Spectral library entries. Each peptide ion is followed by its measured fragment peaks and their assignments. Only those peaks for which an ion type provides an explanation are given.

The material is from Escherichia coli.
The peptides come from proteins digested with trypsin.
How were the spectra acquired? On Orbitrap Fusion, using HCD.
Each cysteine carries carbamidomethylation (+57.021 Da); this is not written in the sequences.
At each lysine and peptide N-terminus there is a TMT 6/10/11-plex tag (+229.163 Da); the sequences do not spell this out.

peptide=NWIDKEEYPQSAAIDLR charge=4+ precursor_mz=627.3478
m/z:136.075; rel_int:419; label:Y immonium
m/z:175.119; rel_int:239; label:y1
m/z:230.113; rel_int:94; label:int. SAA
m/z:288.203; rel_int:999; label:y2
m/z:403.229; rel_int:97; label:y3
m/z:516.313; rel_int:150; label:y4
m/z:558.339; rel_int:114; label:b5²⁺
m/z:587.350; rel_int:300; label:y5
m/z:622.860; rel_int:239; label:b6²⁺
m/z:658.387; rel_int:219; label:y6
m/z:687.381; rel_int:681; label:b7²⁺
m/z:745.419; rel_int:574; label:y7
m/z:768.912; rel_int:357; label:b8²⁺
m/z:856.450; rel_int:135; label:y8-NH3
m/z:970.528; rel_int:120; label:y9
Est. probability: 99%

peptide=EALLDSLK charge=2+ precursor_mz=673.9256
m/z:331.224; rel_int:234; label:a1
m/z:359.219; rel_int:569; label:b1
m/z:376.281; rel_int:557; label:y1
m/z:402.261; rel_int:117; label:a2
m/z:430.256; rel_int:551; label:b2
m/z:489.366; rel_int:169; label:y2
m/z:515.345; rel_int:130; label:a3
m/z:543.340; rel_int:511; label:b3
m/z:576.397; rel_int:999; label:y3
m/z:656.424; rel_int:268; label:b4
m/z:664.919; rel_int:214; label:parent-H2O²⁺
m/z:691.424; rel_int:393; label:y4
m/z:771.450; rel_int:859; label:b5
m/z:804.508; rel_int:406; label:y5
m/z:840.468; rel_int:58; label:b6-H2O
m/z:858.482; rel_int:307; label:b6
m/z:917.591; rel_int:217; label:y6
m/z:943.571; rel_int:57; label:a7
m/z:953.554; rel_int:60; label:b7-H2O
m/z:971.566; rel_int:152; label:b7
m/z:988.628; rel_int:308; label:y7
Est. probability: 99%

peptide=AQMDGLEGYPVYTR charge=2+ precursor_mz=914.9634
m/z:136.075; rel_int:418; label:Y immonium
m/z:175.119; rel_int:468; label:y1
m/z:301.213; rel_int:664; label:b1
m/z:429.271; rel_int:338; label:b2
m/z:675.340; rel_int:706; label:b4
m/z:855.435; rel_int:399; label:y7
m/z:1031.507; rel_int:697; label:b8
m/z:1154.583; rel_int:999; label:y10
m/z:1194.572; rel_int:456; label:b9
m/z:1528.706; rel_int:264; label:y13
Est. probability: 99%

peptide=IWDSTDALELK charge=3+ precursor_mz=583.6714
m/z:215.139; rel_int:78; label:int. LE-CO
m/z:217.082; rel_int:68; label:int. TD
m/z:243.134; rel_int:78; label:int. LE
m/z:315.266; rel_int:66; label:a1
m/z:343.261; rel_int:225; label:b1
m/z:376.282; rel_int:950; label:y1
m/z:489.366; rel_int:950; label:y2
m/z:529.340; rel_int:146; label:b2
m/z:600.398; rel_int:153; label:y3-H2O
m/z:618.409; rel_int:761; label:y3
m/z:644.367; rel_int:486; label:b3
m/z:713.388; rel_int:94; label:b4-H2O
m/z:731.399; rel_int:198; label:b4
m/z:731.493; rel_int:170; label:y4
m/z:802.530; rel_int:45; label:y5
m/z:814.436; rel_int:95; label:b5-H2O
m/z:832.447; rel_int:82; label:b5
m/z:929.463; rel_int:44; label:b6-H2O
m/z:947.472; rel_int:999; label:b6
m/z:990.515; rel_int:64; label:a7
m/z:1018.509; rel_int:680; label:b7
m/z:1131.594; rel_int:69; label:b8
m/z:1260.636; rel_int:47; label:b9
Est. probability: 99%

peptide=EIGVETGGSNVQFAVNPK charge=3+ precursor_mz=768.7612
m/z:120.081; rel_int:98; label:F immonium
m/z:347.171; rel_int:61; label:int. QFA
m/z:359.218; rel_int:66; label:b1
m/z:376.282; rel_int:290; label:y1
m/z:472.303; rel_int:74; label:b2
m/z:473.334; rel_int:999; label:y2
m/z:529.324; rel_int:90; label:b3
m/z:587.377; rel_int:357; label:y3
m/z:628.392; rel_int:252; label:b4
m/z:686.445; rel_int:189; label:y4
m/z:757.434; rel_int:346; label:b5
m/z:757.483; rel_int:165; label:y5
m/z:858.483; rel_int:179; label:b6
m/z:904.550; rel_int:158; label:y6
m/z:915.503; rel_int:104; label:b7
m/z:972.525; rel_int:120; label:b8
m/z:1032.609; rel_int:69; label:y7
m/z:1041.546; rel_int:79; label:b9-H2O
m/z:1059.556; rel_int:123; label:b9
m/z:1173.599; rel_int:216; label:b10
m/z:1272.668; rel_int:140; label:b11
Est. probability: 99%